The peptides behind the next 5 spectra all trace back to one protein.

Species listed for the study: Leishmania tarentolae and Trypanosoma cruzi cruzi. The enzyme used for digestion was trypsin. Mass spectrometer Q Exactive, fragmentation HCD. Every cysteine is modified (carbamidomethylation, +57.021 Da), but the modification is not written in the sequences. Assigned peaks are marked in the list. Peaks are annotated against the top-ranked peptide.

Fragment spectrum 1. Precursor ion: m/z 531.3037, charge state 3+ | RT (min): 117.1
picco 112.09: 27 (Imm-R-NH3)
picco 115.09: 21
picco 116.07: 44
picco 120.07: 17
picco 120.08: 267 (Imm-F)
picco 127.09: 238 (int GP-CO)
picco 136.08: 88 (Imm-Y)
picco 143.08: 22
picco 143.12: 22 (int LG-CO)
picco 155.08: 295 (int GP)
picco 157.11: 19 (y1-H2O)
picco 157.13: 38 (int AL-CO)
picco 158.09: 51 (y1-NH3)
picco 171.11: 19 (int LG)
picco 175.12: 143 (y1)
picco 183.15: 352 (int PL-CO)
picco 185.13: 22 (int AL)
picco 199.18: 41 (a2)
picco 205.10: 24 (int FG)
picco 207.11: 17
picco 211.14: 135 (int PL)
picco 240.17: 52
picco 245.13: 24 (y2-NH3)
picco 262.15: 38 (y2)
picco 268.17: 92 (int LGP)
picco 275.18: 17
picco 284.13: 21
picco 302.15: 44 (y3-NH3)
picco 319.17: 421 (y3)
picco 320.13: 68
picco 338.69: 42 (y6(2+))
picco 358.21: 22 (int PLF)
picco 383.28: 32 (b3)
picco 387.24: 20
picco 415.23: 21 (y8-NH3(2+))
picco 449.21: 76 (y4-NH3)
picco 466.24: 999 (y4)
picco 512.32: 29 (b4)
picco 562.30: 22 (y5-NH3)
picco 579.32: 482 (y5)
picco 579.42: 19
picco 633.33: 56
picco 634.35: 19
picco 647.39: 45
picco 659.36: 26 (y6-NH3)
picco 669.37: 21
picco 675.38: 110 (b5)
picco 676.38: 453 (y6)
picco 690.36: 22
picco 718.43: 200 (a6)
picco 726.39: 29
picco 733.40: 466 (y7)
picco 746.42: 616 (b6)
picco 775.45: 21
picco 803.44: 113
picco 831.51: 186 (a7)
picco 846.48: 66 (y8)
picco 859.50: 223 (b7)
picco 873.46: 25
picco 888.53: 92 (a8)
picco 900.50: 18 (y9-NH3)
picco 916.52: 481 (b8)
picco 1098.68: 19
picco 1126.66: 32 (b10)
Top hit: IIREYALGPLFGSR 99%

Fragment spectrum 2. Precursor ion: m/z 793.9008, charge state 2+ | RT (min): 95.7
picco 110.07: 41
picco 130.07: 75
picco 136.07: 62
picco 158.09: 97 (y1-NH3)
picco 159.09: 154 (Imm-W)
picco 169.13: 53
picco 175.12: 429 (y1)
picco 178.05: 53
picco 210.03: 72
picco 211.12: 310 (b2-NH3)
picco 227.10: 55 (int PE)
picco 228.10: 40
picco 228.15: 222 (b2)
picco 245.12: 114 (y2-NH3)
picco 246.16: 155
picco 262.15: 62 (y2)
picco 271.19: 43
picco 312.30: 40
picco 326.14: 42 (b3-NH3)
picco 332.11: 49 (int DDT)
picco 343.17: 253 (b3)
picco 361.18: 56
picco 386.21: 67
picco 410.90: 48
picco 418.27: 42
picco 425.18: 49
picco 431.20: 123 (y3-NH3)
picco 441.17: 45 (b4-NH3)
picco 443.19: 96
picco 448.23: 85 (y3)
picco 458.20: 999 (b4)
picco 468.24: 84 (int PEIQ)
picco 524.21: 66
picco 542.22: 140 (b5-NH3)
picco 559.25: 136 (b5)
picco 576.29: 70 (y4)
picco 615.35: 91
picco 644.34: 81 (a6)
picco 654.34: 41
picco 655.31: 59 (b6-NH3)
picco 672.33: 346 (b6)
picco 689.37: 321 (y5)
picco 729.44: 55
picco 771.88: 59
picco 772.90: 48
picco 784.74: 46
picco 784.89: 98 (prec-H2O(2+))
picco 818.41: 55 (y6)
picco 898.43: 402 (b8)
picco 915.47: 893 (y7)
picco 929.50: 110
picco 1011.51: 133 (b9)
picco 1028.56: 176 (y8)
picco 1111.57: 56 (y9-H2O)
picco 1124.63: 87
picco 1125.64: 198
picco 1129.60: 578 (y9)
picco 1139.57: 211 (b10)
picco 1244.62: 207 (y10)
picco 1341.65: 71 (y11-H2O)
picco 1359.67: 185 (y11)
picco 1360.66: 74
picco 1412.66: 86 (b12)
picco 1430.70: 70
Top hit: ARDDTIPEIQWSR 99%

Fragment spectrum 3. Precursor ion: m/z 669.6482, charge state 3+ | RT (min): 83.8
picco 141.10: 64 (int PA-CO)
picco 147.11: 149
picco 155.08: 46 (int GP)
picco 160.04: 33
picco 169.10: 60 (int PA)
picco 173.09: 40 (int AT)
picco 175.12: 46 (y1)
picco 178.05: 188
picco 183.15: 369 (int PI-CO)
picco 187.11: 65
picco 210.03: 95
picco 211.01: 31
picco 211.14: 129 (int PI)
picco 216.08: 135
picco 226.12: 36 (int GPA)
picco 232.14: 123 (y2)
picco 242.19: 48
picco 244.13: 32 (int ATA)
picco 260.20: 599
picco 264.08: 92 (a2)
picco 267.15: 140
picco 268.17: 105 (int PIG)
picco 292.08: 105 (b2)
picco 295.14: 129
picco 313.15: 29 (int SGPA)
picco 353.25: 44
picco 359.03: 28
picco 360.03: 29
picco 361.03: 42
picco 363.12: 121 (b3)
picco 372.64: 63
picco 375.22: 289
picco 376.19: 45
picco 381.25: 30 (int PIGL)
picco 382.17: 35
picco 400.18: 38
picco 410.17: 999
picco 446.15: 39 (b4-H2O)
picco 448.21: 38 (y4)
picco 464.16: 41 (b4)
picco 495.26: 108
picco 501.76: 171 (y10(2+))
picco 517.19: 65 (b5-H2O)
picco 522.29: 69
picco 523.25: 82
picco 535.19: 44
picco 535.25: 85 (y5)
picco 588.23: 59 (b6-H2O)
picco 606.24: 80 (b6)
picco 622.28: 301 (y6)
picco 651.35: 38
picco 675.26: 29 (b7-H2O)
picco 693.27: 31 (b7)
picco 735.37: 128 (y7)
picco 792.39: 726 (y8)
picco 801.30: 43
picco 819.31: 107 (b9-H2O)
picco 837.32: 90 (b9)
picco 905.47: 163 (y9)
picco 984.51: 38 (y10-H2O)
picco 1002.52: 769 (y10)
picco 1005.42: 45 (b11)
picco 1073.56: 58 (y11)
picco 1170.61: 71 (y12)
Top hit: CMATAASSGPAPIGLSSSEGR 99%

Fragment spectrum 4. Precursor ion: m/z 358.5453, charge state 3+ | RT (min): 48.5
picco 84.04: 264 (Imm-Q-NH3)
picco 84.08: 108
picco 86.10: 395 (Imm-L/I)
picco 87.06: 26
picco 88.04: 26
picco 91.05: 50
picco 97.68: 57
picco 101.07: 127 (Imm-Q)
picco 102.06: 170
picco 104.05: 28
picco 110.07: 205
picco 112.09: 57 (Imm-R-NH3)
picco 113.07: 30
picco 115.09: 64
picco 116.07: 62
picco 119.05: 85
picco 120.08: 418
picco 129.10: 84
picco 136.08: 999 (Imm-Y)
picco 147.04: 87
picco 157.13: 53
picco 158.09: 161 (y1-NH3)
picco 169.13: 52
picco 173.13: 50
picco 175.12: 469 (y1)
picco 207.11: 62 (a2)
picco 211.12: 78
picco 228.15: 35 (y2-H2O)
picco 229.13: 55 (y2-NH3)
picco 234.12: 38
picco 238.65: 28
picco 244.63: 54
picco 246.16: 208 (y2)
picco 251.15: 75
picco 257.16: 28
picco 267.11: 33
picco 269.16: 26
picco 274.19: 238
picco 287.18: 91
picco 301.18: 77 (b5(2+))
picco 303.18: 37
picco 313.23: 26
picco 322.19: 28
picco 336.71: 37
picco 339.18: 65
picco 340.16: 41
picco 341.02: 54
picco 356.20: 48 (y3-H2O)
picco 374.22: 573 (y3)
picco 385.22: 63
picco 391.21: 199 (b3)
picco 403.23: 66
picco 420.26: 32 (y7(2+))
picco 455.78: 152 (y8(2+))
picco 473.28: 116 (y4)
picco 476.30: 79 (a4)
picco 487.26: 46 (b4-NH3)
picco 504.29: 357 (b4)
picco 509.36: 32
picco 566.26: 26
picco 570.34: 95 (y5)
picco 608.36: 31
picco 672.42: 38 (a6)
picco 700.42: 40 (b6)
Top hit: YARLPVQAR 99%

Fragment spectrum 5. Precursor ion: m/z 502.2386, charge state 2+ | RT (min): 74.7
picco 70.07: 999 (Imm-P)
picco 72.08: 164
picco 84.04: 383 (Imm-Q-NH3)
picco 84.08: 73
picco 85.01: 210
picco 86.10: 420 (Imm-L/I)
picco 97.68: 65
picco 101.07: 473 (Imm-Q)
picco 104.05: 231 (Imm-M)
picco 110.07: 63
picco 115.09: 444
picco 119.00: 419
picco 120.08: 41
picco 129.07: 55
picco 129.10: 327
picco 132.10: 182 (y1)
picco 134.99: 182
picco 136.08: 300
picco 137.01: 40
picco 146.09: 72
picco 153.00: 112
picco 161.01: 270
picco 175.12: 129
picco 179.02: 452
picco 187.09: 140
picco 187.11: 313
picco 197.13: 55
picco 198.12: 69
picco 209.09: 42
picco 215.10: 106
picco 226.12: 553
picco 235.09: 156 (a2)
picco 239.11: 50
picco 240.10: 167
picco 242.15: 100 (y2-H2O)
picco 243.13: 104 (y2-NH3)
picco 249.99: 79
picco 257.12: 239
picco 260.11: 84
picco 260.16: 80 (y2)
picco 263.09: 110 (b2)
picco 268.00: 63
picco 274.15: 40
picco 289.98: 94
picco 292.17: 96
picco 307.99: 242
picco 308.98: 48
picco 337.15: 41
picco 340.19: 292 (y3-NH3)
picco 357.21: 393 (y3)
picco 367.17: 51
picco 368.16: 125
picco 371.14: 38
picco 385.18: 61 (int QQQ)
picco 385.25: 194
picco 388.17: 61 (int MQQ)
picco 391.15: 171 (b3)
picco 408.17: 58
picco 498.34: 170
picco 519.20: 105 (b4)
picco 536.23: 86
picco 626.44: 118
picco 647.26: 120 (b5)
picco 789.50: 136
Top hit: MMQQQPQL 99%
Probable second peptide in the scan: DVYKIPLR, charge 2, m/z 502.30; its peaks: 175.12 = y1, 215.10 = b2, 385.25 = y3, 498.34 = y4, 626.44 = y5, 789.50 = y6

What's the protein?
Uncharacterized protein (LtaPh_2409400, A0A640KIQ3, Leishmania tarentolae).

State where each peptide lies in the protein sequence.
IIREYALGPLFGSR (101-114), YARLPVQAR (193-201), CMATAASSGPAPIGLSSSEGR (240-260), ARDDTIPEIQWSR (261-273), MMQQQPQL (337-344).

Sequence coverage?
The peptides cover 65 of the 344 residues, i.e. 19%.